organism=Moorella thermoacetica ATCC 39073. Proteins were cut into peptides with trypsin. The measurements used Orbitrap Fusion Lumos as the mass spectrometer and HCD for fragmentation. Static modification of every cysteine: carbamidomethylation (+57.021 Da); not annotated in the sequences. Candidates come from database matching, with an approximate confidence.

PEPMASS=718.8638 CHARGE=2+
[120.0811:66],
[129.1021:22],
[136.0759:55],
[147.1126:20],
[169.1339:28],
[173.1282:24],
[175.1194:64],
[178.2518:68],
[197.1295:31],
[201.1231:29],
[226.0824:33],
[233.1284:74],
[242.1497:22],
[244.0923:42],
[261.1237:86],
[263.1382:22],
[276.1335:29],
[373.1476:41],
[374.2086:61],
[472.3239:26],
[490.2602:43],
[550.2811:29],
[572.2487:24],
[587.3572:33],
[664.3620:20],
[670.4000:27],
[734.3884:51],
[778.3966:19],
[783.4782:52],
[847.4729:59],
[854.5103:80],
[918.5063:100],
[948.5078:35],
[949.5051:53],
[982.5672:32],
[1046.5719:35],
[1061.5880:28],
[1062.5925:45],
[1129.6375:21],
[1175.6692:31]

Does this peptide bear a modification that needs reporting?
The answer is yes: oxidation on M7.

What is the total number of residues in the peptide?
12 amino acid residues.

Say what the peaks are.
y8 at 918.5063 | y8-CH4SO at 854.5103 | Imm-F at 120.0811 | y1 at 175.1194 | y7 at 847.4729 | y7-CH4SO at 783.4782 | y6 at 734.3884 | b2 at 244.0923 | b3-H2O at 373.1476 | y9 at 1046.5719 | y5 at 587.3572 | b2-H2O at 226.0824 | y9-CH4SO at 982.5672 | y4 at 472.3239 | b5-H2O at 572.2487 | y10-CH4SO at 1129.6375

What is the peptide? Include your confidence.
ENFQALM[Oxidation]DALLR
Probability: 0.99
Competing matches: none
Probable co-eluting peptide: PYLLGIDIGTSGTK (2+), giving y1 at 147.1126 | b2 at 261.1237 | b3 at 374.2086 | y6 at 550.2811 | y8 at 778.3966 | y10 at 948.5078 | y11 at 1061.5880